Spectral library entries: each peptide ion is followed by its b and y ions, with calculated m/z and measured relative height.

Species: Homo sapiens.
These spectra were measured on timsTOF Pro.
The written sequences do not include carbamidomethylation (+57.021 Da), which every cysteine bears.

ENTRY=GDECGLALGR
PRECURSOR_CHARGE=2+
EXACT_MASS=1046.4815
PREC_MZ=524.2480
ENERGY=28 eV
#ProductMz  INTENSITY %  Annotation
232.140  34.8  y2
302.098  61.4  b3
345.224  70.3  y3
416.262  100.0  y4
462.129  29.1  b4
519.150  27.9  b5
529.346  15.2  y5
586.367  75.3  y6
632.234  22.2  b6
703.272  7.6  b7
746.398  19.6  y7
875.440  24.0  y8

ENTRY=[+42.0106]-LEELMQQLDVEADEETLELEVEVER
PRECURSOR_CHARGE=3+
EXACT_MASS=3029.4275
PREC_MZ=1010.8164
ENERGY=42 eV
#ProductMz  INTENSITY %  Annotation
437.237  57.0  y7++
673.346  65.8  y11++
760.384  29.1  y6
873.468  13.9  y7
1002.468  100.0  y17++
1252.589  30.4  y21++

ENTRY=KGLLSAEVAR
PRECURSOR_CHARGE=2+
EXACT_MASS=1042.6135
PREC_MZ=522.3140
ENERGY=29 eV
#ProductMz  INTENSITY %  Annotation
246.156  24.4  y2
412.292  78.0  b4
474.267  32.9  y4
545.304  50.0  y5
632.336  90.2  y6
745.420  100.0  y7
858.504  26.8  y8
869.509  36.6  b9
915.526  54.9  y9